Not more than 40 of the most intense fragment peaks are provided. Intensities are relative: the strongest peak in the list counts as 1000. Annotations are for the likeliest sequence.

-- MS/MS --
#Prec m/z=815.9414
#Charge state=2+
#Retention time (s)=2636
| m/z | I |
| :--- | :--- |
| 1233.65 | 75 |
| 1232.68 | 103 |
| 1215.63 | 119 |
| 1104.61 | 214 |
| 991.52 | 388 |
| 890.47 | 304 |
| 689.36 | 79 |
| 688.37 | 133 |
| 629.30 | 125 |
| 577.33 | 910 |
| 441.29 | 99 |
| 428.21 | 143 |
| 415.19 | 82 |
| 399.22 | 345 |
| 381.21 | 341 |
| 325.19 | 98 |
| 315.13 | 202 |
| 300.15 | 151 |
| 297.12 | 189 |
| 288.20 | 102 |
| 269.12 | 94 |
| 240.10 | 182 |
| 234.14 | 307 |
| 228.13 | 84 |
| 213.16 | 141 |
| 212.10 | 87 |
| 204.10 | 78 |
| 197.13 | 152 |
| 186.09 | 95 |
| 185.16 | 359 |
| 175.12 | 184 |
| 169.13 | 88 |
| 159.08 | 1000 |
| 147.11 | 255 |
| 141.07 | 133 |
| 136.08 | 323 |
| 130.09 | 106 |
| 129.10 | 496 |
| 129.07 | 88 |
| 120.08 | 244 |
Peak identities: 159.08 (TG internal); 577.33 (y5); 129.10 (y1-H2O); 991.52 (y9); 185.16 (a2); 399.22 (b3); 381.21 (y3); 234.14 (y2); 890.47 (y8); 147.11 (y1); 120.08 (F immonium); 1104.61 (y10); 315.13 (E[+57.0215]Q internal); 297.12 (E[+57.0215]Q-H2O internal); 197.13 (PV internal); 300.15 (LE[+57.0215] internal); 428.21 (LE[+57.0215]Q internal); 213.16 (b2); 141.07 (TG-H2O internal); 688.37 (y6-NH3); 1215.63 (y11-NH3); 130.09 (y1-NH3); 325.19 (QPV internal); 186.09 (GQ internal); 169.13 (PV-CO internal); 415.19 (TGQQ internal); 1233.65 (b11-NH3)
Sequence: VLE[+57.0215]QLTGQQPVFSK
ID confidence: fairly high, 85%
Modified residues: carbamidomethylation on E3 | Chemical formula: C73H119N19O23 | Calculated monoisotopic mass: 1629.8726 Da | Matched intensity: 81% | Neutral mass: 1629.868 Da | Residues the ladder does not order: V1-L2, G7-Q9, P10-V11

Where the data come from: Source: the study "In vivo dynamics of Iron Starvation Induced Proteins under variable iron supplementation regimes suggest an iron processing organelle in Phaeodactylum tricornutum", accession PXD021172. The sample was taken from Phaeodactylum tricornutum. Sample details: material: cells. The peptides come from proteins digested with trypsin. The peptides were measured on Q Exactive Plus.